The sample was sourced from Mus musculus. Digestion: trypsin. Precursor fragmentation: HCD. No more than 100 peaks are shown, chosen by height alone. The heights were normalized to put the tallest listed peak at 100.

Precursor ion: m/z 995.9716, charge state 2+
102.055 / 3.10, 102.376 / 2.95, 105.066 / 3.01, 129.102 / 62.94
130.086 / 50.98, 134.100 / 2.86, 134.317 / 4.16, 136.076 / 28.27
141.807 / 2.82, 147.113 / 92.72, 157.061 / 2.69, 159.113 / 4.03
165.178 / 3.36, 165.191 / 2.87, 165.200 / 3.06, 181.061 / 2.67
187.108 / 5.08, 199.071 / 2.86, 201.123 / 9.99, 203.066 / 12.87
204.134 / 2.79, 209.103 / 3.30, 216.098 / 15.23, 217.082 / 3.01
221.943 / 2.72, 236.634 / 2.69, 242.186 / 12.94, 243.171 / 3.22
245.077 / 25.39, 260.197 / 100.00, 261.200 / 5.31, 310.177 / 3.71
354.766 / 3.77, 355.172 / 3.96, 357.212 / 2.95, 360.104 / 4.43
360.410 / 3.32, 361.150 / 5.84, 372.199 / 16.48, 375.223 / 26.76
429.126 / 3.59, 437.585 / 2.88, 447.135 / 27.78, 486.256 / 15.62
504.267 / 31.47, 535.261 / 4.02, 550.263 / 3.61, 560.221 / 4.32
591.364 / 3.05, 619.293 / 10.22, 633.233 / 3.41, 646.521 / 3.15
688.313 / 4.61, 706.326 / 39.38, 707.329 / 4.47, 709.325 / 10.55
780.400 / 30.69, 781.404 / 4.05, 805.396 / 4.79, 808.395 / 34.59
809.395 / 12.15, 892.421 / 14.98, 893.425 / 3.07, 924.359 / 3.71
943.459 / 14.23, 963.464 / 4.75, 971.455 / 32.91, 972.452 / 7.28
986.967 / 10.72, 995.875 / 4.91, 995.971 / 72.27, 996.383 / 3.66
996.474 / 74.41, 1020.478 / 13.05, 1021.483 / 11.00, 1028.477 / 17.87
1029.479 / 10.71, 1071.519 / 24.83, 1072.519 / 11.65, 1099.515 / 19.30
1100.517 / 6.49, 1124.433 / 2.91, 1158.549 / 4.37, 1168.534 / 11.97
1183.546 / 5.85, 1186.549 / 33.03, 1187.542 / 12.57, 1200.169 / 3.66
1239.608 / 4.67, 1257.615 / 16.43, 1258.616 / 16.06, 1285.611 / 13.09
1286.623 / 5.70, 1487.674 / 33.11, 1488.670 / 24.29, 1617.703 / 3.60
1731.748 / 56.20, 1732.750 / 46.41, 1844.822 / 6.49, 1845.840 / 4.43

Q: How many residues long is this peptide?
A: Number of residues: 18.

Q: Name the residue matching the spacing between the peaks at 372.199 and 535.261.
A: The residue matching the gap of 163.062 is tyrosine (Y), residue mass 163.063.

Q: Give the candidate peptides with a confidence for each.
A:
- SQRYSSVYGASVSDEDLK: 0.99

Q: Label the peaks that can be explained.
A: 102.055 = Imm-E, 129.102 = y1-H2O, 130.086 = y1-NH3, 136.076 = Imm-Y, 147.113 = y1, 159.113 = internal SV-CO, 187.108 = internal SV, 199.071 = b2-NH3, 203.066 = internal SD, 216.098 = b2, 217.082 = internal DE-CO, 242.186 = y2-H2O, 243.171 = y2-NH3, 245.077 = internal DE, 260.197 = y2, 261.200 = y2 13C, 355.172 = b3-NH3, 357.212 = y3-H2O, 360.104 = internal DED, 372.199 = b3, 375.223 = y3, 447.135 = internal SDED, 486.256 = y4-H2O, 504.267 = y4, 535.261 = b4, 550.263 = b10++, 619.293 = y5, 688.313 = y6-H2O, 706.326 = y6, 707.329 = y6 13C, 709.325 = b6, 780.400 = a7, 781.404 = a7 13C, 805.396 = y7, 808.395 = b7, 809.395 = b7 13C, 892.421 = y8, 893.425 = y8 13C, 943.459 = y17-H2O++, 963.464 = y9, 971.455 = b8, 972.452 = b8 13C, 986.967 = prec-H2O++, 995.971 = prec++, 996.474 = prec++ 13C, 1020.478 = y10, 1021.483 = y10 13C, 1028.477 = b9, 1029.479 = b9 13C, 1071.519 = a10, 1072.519 = a10 13C, 1099.515 = b10, 1100.517 = b10 13C, 1158.549 = a11, 1168.534 = b11-H2O, 1183.546 = y11, 1186.549 = b11, 1187.542 = b11 13C, 1257.615 = a12, 1258.616 = a12 13C, 1285.611 = b12, 1286.623 = b12 13C, 1487.674 = b14, 1488.670 = b14 13C, 1731.748 = b16, 1732.750 = b16 13C, 1844.822 = b17, 1845.840 = b17 13C